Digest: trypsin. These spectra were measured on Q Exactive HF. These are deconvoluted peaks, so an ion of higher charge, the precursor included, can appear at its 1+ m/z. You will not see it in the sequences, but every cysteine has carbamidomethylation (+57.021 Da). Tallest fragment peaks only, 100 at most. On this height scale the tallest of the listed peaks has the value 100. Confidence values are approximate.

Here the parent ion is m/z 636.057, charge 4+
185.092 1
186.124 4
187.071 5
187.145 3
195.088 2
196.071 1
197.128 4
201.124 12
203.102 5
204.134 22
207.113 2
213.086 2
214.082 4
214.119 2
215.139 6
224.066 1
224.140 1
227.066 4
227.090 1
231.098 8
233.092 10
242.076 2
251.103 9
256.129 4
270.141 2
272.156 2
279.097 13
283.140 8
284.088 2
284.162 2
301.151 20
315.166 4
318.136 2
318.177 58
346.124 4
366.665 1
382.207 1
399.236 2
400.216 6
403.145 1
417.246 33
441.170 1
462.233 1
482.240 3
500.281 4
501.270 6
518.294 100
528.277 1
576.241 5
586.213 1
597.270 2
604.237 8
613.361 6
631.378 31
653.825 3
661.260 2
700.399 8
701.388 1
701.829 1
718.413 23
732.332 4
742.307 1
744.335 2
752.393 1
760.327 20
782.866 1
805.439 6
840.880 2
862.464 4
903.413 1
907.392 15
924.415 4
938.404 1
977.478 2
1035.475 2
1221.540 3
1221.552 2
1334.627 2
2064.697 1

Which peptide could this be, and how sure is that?
  YDSTHGVFKGEITEDGSSLTVNGK [very high]

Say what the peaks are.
{"186.124": "y2-18", "187.071": "internal GE", "187.145": "internal IT-28", "195.088": "internal HG", "197.128": "internal IT-18", "201.124": "internal SL", "203.102": "internal TE-28", "204.134": "y2", "213.086": "internal TE-18", "214.119": "internal VN", "215.139": "internal IT", "231.098": "internal TE", "251.103": "a2", "279.097": "b2", "301.151": "y3-17", "315.166": "internal KGE", "318.177": "y3", "346.124": "internal TED", "399.236": "y4-18", "400.216": "y4-17", "403.145": "internal TEDG", "417.246": "y4", "441.170": "internal DSTH", "462.233": "internal FKGE", "500.281": "y5-18", "501.270": "y5-17", "518.294": "y5", "576.241": "a5", "604.237": "b5", "613.361": "y6-18", "631.378": "y6", "661.260": "b6", "700.399": "y7-18", "701.388": "y7-17", "718.413": "y7", "732.332": "a7", "742.307": "b7-18", "760.327": "b7", "782.866": "b14^2", "805.439": "y8", "862.464": "y9", "903.413": "b17-18^2", "907.392": "b8", "1221.552": "b11", "1334.627": "b12"}